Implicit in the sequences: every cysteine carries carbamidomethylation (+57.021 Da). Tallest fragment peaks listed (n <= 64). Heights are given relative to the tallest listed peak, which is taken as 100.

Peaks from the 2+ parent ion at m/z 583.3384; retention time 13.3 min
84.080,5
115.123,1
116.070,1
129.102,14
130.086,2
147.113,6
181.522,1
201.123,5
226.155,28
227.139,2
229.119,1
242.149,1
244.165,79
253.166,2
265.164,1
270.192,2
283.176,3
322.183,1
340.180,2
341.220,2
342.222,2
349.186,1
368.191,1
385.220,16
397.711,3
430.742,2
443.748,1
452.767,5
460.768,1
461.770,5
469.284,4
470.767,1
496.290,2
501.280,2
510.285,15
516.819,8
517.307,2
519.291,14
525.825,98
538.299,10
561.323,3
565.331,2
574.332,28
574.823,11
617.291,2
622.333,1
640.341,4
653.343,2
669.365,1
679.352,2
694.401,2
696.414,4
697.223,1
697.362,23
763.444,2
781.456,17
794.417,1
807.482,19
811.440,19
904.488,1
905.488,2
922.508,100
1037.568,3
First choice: DLRPGTGPKPK
Reliability: 99%
Elemental formula: C51H88N16O15
Theoretical neutral mass: 1164.6615 Da
Precursor error: +0.6 ppm
Bond coverage: 8 of 10
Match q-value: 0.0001
Organism: Pisum sativum
Precursor neutral mass: 1164.662 Da
Labelled peaks: y1 at 147.11, y2 at 244.17, y8 at 781.46, y9^2 at 469.28, y10^2 at 525.83, b2 at 229.12, b3 at 385.22, b6 at 640.34, b7 at 697.36, b7^2 at 349.19, b8 at 794.42, b8^2 at 397.71, b9 at 922.51, b10^2 at 510.29, y1-H2O at 129.10, y1-NH3 at 130.09, y2-H2O at 226.16, y2-NH3 at 227.14, y8-H2O at 763.44, y9-NH3^2 at 460.77, y10-H2O^2 at 516.82, y10-NH3^2 at 517.31, b3-NH3 at 368.19, b6-H2O at 622.33, b7-H2O at 679.35, b7-H2O^2 at 340.18, b9-NH3 at 905.49, b10-H2O^2 at 501.28, a2 at 201.12, a7 at 669.37, precursor-H2O^2 at 574.33, precursor-NH3^2 at 574.82, int(LR) at 270.19, int(GPK) at 283.18, int(PGTGPK) at 538.30, immonium K-NH3 at 84.08

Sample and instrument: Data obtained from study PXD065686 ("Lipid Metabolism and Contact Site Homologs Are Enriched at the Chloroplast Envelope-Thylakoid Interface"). The sample was obtained from Lathyrus oleraceus. Sample conditions: material: chloroplast membrane fraction; extract: sucrose gradient membrane fraction, in-gel tryptic digest. enzyme=trypsin. The data come from Orbitrap Eclipse.